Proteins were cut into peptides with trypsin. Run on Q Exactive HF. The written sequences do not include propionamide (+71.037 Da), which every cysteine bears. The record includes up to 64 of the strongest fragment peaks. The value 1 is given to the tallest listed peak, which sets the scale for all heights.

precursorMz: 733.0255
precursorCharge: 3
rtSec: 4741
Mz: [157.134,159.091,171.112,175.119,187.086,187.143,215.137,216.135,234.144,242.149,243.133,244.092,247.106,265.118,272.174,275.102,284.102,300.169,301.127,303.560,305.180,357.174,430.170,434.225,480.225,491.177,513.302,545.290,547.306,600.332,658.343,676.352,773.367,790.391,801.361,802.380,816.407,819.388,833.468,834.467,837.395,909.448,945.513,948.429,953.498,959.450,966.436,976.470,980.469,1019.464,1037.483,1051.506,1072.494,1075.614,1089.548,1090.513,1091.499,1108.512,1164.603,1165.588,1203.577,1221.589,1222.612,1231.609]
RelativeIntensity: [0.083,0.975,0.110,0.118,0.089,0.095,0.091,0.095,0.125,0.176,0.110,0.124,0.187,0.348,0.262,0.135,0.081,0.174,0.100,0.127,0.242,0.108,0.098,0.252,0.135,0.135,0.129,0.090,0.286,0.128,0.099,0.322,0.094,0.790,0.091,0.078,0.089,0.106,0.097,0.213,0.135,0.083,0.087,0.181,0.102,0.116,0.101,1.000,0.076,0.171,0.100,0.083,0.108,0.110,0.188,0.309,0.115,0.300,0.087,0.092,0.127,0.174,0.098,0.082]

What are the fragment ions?
234.144 is y(2)+, 305.180 is y(3)+, 434.225 is y(4)+, 547.306 is y(5)+, 676.352 is y(6)+, 790.391 is y(7)+, 976.470 is y(8)+, 1089.548 is y(9)+, 837.395 is b(7)+, 966.436 is b(8)+, 1037.483 is b(9)+, 1108.512 is b(10)+, 1221.589 is b(11)+, 216.135 is y(2)-H2O+, 658.343 is y(6)-H2O+, 773.367 is y(7)-NH3+, 959.450 is y(8)-NH3+, 480.225 is y(8)-NH3++, 275.102 is b(2)-H2O+, 491.177 is b(4)-H2O+, 819.388 is b(7)-H2O+, 948.429 is b(8)-H2O+, 1019.464 is b(9)-H2O+, 1090.513 is b(10)-H2O+, 1203.577 is b(11)-H2O+, 265.118 is a(2)+, 215.137 is int(IE-CO), 243.133 is int(IE), 244.092 is int(NE), 272.174 is int(IW-CO), 300.169 is int(IW), 301.127 is int(WN), 357.174 is int(NEI), 430.170 is int(WNE), 159.091 is immonium W

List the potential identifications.
#1 EYDTSKIEAAIWNEIEASK (prob. 99%)